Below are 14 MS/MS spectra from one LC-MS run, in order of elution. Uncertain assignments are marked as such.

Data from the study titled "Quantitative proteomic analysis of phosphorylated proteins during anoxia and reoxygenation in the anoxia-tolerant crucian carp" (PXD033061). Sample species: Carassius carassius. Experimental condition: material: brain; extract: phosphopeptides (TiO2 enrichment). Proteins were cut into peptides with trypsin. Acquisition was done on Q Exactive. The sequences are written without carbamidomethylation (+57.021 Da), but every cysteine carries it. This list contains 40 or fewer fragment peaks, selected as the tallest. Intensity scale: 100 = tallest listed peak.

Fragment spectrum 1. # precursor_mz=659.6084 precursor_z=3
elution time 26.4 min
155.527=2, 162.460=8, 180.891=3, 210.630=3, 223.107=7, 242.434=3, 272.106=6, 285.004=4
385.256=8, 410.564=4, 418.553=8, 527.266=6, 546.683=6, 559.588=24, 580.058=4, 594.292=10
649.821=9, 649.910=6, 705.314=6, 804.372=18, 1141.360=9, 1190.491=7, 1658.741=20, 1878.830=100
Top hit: MAS[+79.9663]PTHSGPPSASHS[+79.9663]PLR
Match confidence: 0.40
Competing matches: MAS[+79.9663]PTHSGPPSAS[+79.9663]HSPLR 0.10; MAS[+79.9663]PTHSGPPS[+79.9663]ASHSPLR 0.05; MAS[+79.9663]PTHS[+79.9663]GPPSASHSPLR 0.05
Fragment matches under the best match:
ion	m/z
y15++	804.37
y3	385.26
y13++	705.31
b3-H3PO4	272.11

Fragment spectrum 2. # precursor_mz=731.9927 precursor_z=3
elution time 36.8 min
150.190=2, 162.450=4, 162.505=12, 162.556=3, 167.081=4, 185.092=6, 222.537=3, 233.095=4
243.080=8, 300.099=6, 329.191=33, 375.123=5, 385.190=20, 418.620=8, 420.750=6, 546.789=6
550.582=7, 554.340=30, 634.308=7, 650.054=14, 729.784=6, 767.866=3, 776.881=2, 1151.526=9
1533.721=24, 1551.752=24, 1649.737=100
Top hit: EMGINPANTDNTQSS[+79.9663]PKPGR
Match confidence: 0.45
Competing matches: EMGINPANTDNTQS[+79.9663]SPKPGR 0.10; EMGINPANTDNT[+79.9663]QSSPKPGR 0.05
Fragment matches under the best match:
ion	m/z
y15	1649.74
y3	329.19
y5	554.34
y15-H3PO4	1551.75
y10	1151.53
b2-H2O	243.08
b3-H2O	300.10
a2	233.10

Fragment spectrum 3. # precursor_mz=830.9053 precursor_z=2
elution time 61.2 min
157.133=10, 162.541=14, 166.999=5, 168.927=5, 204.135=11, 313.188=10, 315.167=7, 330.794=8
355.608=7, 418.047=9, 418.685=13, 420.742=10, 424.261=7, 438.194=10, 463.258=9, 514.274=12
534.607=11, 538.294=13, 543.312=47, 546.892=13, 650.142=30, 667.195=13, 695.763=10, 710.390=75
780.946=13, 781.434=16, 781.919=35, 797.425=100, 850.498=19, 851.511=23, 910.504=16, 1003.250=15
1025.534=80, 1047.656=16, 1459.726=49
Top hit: AIANS[+79.9663]VDISPVTTHR
Match confidence: 0.90
PTMs: phosphorylation on S5
Calculated monoisotopic mass: 1659.7981 Da
Mass error: -1.3 ppm
Explained intensity: 46%
Backbone bonds with an ion: 5 of 14
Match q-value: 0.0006
Source protein: Drebrin (LOC113070115, A0A6P6MS44)
Fragment matches:
ion	m/z
y7	797.43
y9	1025.53
y6	710.39
p-H3PO4++	781.92
y8	910.50
b6-H3PO4	538.29
y4	514.27
a2	157.13

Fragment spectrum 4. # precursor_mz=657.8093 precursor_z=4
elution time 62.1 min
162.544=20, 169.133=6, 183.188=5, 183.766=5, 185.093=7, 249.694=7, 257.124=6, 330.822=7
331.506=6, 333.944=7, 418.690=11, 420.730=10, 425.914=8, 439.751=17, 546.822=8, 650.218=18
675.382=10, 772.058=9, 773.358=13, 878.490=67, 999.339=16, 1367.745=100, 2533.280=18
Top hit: S[+79.9663]EDSEDKQYVGFATLPNQVHRK
Match confidence: 0.35
Competing matches: SEDS[+79.9663]EDKQYVGFATLPNQVHRK 0.20
Fragment matches under the best match:
ion	m/z
y12	1367.75
y7	878.49
y7++	439.75
b8	999.34
y12-H2O++	675.38
y9++	546.82

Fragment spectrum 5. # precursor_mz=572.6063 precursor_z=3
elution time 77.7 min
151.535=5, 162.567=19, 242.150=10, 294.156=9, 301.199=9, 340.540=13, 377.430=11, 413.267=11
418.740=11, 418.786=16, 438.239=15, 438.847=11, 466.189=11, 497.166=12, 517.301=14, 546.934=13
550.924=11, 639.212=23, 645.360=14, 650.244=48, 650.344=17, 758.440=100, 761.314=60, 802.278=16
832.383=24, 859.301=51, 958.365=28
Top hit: RES[+79.9663]EGYGVLQEIQK
Match confidence: 0.85
Competing matches: RESEGY[+79.9663]GVLQEIQK 0.05
PTMs: phosphorylation on S3
Calculated monoisotopic mass: 1714.7927 Da
Mass error: +2.5 ppm
Explained intensity: 54%
Backbone bonds with an ion: 6 of 13
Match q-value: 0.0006
Source protein: LLGL scribble cell polarity complex component 2 (LOC113111624, A0A6P6QFK6)
Fragment matches under the best match:
ion	m/z
y6	758.44
b7-H3PO4	761.31
b7	859.30
b8	958.37
b5	639.21
b6	802.28
y5	645.36
y4	517.30
internal LQ	242.15

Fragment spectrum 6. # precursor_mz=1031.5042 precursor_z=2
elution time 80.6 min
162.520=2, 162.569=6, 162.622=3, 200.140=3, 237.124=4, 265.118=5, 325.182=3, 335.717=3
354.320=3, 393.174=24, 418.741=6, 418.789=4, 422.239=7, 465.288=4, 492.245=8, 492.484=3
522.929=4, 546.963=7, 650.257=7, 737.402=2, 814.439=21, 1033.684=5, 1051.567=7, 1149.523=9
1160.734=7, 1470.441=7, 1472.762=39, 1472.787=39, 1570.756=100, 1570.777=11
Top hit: TYQVPPVQPAS[+79.9663]PGSQNALK
Match confidence: 0.90
PTMs: phosphorylation on S11
Calculated monoisotopic mass: 2060.9932 Da
Mass error: +0.3 ppm
Explained intensity: 61%
Backbone bonds with an ion: 5 of 18
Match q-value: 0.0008
Source protein: WD repeat-containing protein 7 isoform X1 (wdr7, A0A6P6J2X8)
Fragment matches:
ion	m/z
y15	1570.76
y15-H3PO4	1472.79
b3	393.17
y8	814.44
y11	1149.52
b4	492.25
internal QVPP	422.24
b2	265.12
a2	237.12

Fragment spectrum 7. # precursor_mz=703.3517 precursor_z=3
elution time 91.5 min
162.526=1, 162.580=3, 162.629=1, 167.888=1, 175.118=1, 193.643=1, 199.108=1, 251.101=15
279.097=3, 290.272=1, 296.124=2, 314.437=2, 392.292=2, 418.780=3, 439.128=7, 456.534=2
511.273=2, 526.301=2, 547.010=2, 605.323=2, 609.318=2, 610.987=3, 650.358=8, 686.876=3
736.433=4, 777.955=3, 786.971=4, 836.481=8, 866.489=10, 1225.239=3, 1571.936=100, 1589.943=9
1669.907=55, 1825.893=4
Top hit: DYCPTVTVLRS[+79.9663]PITIHR
Match confidence: 0.75
Competing matches: DYCPTVT[+79.9663]VLRSPITIHR 0.10
Fragment matches under the best match:
ion	m/z
y14-H3PO4	1571.94
y14	1669.91
a2	251.10
y15-H3PO4++	866.49
b3	439.13
y11++	686.88
b2	279.10
y4	526.30
y1	175.12
internal PT	199.11

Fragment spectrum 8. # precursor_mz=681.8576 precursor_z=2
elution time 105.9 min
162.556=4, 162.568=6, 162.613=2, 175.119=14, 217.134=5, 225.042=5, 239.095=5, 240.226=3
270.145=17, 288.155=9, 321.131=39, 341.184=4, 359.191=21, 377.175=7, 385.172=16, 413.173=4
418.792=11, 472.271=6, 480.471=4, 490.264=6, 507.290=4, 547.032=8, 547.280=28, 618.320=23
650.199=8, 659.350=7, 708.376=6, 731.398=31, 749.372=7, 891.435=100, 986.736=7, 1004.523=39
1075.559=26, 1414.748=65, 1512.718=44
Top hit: SSLALCLAGLSDR
Match confidence: 0.99
PTMs: only the fixed ones
Calculated monoisotopic mass: 1361.6973 Da
Mass error: +2.5 ppm
Explained intensity: 56%
Backbone bonds with an ion: 9 of 12
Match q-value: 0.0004
Fragment matches:
ion	m/z
y8	891.44
y9	1004.52
y7	731.40
y5	547.28
y10	1075.56
y6	618.32
b4	359.19
b3-H2O	270.15
y1	175.12
b3	288.16
y3	377.18
y4	490.26
b5	472.27
b4-H2O	341.18

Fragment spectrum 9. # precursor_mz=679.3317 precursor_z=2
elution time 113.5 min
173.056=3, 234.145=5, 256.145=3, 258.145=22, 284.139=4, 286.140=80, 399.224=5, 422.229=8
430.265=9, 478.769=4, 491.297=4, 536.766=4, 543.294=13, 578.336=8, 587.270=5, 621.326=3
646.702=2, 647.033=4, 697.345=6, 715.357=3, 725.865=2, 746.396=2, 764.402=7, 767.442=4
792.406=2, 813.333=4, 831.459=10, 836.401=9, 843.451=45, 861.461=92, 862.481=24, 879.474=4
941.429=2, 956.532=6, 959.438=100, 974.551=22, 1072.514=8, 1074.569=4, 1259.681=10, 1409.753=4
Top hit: DGILPWSS[+79.9663]FKK
Match confidence: 0.75
Competing matches: DGILPWS[+79.9663]SFKK 0.20
Fragment matches under the best match:
ion	m/z
y7	959.44
y7-H3PO4	861.46
b3	286.14
y8-H3PO4	974.55
a3	258.15
y8	1072.51
y5-H3PO4	578.34
y6-H3PO4	764.40
b4	399.22
internal PWSS[+79.9663]FK	813.33
internal PW	284.14
y8++	536.77
y4-H3PO4	491.30
b2	173.06
internal PW-CO	256.15
y7-H2O	941.43

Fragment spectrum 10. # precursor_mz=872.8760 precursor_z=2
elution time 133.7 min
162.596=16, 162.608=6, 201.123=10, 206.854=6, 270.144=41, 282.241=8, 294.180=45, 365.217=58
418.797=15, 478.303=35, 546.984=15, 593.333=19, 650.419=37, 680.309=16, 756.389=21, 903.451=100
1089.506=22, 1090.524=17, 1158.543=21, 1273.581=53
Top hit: SSLSNS[+79.9663]GEFYDIAFK
Match confidence: 0.85
Competing matches: SSLS[+79.9663]NSGEFYDIAFK 0.10
PTMs: phosphorylation on S6
Calculated monoisotopic mass: 1743.7393 Da
Mass error: -1.1 ppm
Explained intensity: 69%
Backbone bonds with an ion: 7 of 14
Source protein: small monomeric GTPase (rab26, A0A6P6QHZ3)
Fragment matches under the best match:
ion	m/z
y7	903.45
y3	365.22
y2	294.18
b3-H2O	270.14
y4	478.30
y9	1089.51
y10-H3PO4	1158.54
y6	756.39
y5	593.33
y12-H3PO4++	680.31
internal SL	201.12

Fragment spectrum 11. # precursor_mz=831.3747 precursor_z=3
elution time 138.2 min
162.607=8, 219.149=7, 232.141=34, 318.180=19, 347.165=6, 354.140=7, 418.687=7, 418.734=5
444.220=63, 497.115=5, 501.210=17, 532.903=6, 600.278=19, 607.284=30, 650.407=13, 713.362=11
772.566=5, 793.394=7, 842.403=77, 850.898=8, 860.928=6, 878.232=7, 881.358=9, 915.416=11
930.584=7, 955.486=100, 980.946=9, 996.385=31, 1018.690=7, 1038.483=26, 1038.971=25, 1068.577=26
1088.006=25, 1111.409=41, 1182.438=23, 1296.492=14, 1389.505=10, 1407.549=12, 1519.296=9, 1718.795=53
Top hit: DTHFVLELIQNADDNCYPDGR
Match confidence: 0.99
PTMs: only the fixed ones
Calculated monoisotopic mass: 2491.1074 Da
Mass error: -2.1 ppm
Explained intensity: 63%
Backbone bonds with an ion: 16 of 20
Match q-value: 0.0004
Source protein: Uncharacterized protein LOC113112026 isoform X1 (LOC113112026, A0A6P6QHW1)
Fragment matches:
ion	m/z
b8	955.49
b7	842.40
y4	444.22
y9	1111.41
y2	232.14
y8	996.39
y5	607.28
b9	1068.58
y10	1182.44
b5	600.28
b4	501.21
y11	1296.49
b6	713.36
y7	881.36
b3	354.14
y3	347.17

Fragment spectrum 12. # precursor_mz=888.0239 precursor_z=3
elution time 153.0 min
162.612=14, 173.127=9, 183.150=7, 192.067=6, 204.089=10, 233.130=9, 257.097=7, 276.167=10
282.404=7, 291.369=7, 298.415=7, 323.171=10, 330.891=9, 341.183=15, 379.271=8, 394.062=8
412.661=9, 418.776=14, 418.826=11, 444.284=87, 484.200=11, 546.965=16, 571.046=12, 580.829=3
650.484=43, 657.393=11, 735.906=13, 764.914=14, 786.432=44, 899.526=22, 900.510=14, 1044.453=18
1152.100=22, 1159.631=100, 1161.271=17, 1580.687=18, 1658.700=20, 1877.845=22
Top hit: [-17.0265]-QGSIDSDMEDS[+79.9663]DCPYIENVPSIK
Match confidence: 0.50
Competing matches: [-17.0265]-QGSIDS[+79.9663]DMEDSDCPYIENVPSIK 0.35; [-17.0265]-QGS[+79.9663]IDSDMEDSDCPYIENVPSIK 0.05
Source protein: Anion exchange protein (LOC113091266, A0A6P6NUI1)
Fragment matches under the best match:
ion	m/z
y10	1159.63
y4	444.28
y7	786.43
y8	899.53
b5	484.20
y6	657.39

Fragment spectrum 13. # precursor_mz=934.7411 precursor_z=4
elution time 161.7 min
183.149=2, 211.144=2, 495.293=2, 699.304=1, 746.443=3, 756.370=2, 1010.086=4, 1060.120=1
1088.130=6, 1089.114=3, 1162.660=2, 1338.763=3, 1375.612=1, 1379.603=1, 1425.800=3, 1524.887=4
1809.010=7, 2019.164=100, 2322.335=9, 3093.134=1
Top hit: QS[+79.9663]SLSKPLESNYFGVPLANVVSPERPIPLFIEK
Match confidence: 0.20
Competing matches: QSSLS[+79.9663]KPLESNYFGVPLANVVSPERPIPLFIEK 0.20; QSSLSKPLES[+79.9663]NYFGVPLANVVSPERPIPLFIEK 0.20; QSS[+79.9663]LSKPLESNYFGVPLANVVSPERPIPLFIEK 0.20
Source protein: Rho GTPase-activating protein 35 (arhgap35a, A0A6P6QZ83)
Fragment matches under the best match:
ion	m/z
y18	2019.16
y21	2322.34
y16	1809.01
y20++	1088.13
y18++	1010.09
y13	1524.89
y11	1338.76
y12	1425.80
y6	746.44
internal PL	211.14
internal PL-CO	183.15
internal PLANV	495.29
b12-NH3++	699.30

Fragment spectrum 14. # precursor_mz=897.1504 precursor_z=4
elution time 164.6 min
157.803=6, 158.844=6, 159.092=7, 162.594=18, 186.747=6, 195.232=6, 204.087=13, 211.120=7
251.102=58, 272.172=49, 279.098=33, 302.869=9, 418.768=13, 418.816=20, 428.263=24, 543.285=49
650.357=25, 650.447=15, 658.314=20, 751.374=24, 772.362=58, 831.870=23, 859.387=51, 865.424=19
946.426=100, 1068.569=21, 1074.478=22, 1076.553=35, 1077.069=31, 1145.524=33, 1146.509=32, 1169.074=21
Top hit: DYLGDFIEHYAQLGPSS[+79.9663]PEQIAQSSGGDDGVPR
Match confidence: 0.65
Competing matches: DYLGDFIEHYAQLGPS[+79.9663]SPEQIAQSSGGDDGVPR 0.20; DYLGDFIEHY[+79.9663]AQLGPSSPEQIAQSSGGDDGVPR 0.05
Source protein: Transcriptional activator protein Pur-beta-like (LOC113054688, A0A6P6KXW9)
Fragment matches under the best match:
ion	m/z
y10	946.43
a2	251.10
y8	772.36
y9	859.39
y2	272.17
y5	543.29
b2	279.10
y12	1145.52
y4	428.26
y11	1074.48
y6	658.31